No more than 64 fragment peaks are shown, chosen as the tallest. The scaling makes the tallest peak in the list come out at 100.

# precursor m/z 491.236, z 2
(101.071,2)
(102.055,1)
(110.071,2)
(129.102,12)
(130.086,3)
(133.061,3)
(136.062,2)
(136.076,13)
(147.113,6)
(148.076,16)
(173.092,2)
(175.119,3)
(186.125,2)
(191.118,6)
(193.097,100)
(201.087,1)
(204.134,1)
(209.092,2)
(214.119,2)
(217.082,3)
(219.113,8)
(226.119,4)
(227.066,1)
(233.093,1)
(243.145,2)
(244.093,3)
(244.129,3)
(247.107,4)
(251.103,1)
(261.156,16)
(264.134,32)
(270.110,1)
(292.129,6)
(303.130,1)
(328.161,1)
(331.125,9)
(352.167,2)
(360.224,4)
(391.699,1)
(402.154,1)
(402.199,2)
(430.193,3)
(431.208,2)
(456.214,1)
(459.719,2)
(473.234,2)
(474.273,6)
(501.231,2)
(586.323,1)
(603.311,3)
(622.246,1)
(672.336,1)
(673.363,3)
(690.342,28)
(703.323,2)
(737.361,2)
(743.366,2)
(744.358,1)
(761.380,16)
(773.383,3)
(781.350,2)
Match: [Carbamidomethyl]-YASENVNK (strong, 85%)
Molecular formula: C41H64N12O16
Theoretical neutral mass: 980.4563 Da
Bonds covered: 6 of 7
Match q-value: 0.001
Residues the ladder does not order: E4-N5
What each peak is:
147.113 → y1
261.156 → y2
360.224 → y3
603.311 → y5
690.342 → y6
761.380 → y7
292.129 → b2
622.246 → b5
129.102 → y1-H2O
130.086 → y1-NH3
243.145 → y2-H2O
244.129 → y2-NH3
672.336 → y6-H2O
743.366 → y7-H2O
744.358 → y7-NH3
193.097 → a1
264.134 → a2
186.125 → NV-CO internal
214.119 → NV internal
217.082 → SE internal
244.093 → EN internal
328.161 → NVN internal
331.125 → SEN internal
430.193 → SENV internal
102.055 → E immonium
136.076 → Y immonium

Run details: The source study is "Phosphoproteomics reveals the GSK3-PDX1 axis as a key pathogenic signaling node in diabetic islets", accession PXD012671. The study's record names Homo sapiens and Mus musculus. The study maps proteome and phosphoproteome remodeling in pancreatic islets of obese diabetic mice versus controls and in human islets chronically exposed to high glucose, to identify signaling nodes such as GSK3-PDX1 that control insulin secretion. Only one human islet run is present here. Sample details: material: pancreatic islets. The digest was prepared with trypsin. Acquisition details: instrument Q Exactive, fragmentation HCD.